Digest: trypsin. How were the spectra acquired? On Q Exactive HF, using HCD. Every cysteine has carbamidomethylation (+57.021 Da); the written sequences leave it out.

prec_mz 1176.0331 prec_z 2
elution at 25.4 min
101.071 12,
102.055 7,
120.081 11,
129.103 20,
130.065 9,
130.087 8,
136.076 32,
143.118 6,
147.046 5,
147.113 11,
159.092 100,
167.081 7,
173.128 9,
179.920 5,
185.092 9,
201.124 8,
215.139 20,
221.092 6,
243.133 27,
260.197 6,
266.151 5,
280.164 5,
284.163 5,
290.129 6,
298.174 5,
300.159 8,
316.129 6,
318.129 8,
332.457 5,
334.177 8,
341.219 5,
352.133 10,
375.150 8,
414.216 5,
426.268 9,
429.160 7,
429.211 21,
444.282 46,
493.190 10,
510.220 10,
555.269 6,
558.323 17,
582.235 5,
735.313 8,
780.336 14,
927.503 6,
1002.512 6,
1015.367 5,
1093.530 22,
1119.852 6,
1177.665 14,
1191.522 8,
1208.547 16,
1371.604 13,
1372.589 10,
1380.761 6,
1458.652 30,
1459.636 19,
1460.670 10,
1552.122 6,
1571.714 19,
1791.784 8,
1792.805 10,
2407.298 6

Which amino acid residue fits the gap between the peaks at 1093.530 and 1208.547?
gap=115.017; residue=aspartate (D); residue mass=115.027

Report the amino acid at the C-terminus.
Residue: lysine (K).

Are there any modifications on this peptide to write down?
No, nothing to report.

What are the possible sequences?
LEWMGYISYDGSNNYNPSLK - 99%

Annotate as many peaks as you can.
147.113: y1, 260.197: y2, 444.282: y4, 558.323: y5, 1093.530: y10, 1208.547: y11, 1371.604: y12, 1458.652: y13, 1571.714: y14, 1791.784: y16, 243.133: b2, 429.211: b3, 780.336: b6, 129.103: y1-H2O, 130.087: y1-NH3, 426.268: y4-H2O, 1191.522: y11-NH3, 215.139: a2, 167.081: int(PS-H2O), 173.128: int(IS-CO), 185.092: int(PS), 201.124: int(IS), 221.092: int(GY), 280.164: int(PSL-H2O), 290.129: int(WM-CO), 298.174: int(PSL), 316.129: int(EW), 318.129: int(WM), 334.177: int(GYI), 352.133: int(MGY), 375.150: int(WMG), 102.055: E immonium, 136.076: Y immonium, 159.092: W immonium

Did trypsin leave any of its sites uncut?
There are none.